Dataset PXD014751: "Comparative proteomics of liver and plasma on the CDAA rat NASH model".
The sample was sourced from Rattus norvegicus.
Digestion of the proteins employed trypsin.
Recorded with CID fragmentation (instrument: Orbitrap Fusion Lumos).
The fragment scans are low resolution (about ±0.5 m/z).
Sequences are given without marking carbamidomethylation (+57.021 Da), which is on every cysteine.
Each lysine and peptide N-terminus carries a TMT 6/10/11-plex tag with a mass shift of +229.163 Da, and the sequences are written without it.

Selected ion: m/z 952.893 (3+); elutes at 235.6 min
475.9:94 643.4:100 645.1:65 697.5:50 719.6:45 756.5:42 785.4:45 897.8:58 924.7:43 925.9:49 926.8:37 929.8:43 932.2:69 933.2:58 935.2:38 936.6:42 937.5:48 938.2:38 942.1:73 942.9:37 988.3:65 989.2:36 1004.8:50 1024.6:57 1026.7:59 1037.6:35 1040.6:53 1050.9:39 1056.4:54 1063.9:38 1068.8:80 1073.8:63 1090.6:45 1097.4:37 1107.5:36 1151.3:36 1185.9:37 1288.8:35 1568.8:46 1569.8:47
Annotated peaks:
643.4,y4
756.5,y5
1063.9,y8
1288.8,y11
645.1,y11^2+
697.5,b4
719.6,b13^2+
1568.8,b14
785.4,b14^2+
897.8,b17^2+
1050.9,b20^2+
1107.5,b21^2+
1569.8,b14 isotope
Rank 1: QILLGPNTGLSGGMPGALPPLPGKI
Probability correct: 0.90
Close rivals: -
Modifications: only the fixed ones | Formula: C125[13C]8H224N30[15N]2O34S | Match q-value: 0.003 | Observed mass: 2855.657 Da | Residues the ladder does not order: Q1-L4, G5-G13, P15-A17, L18-P20, P22-I25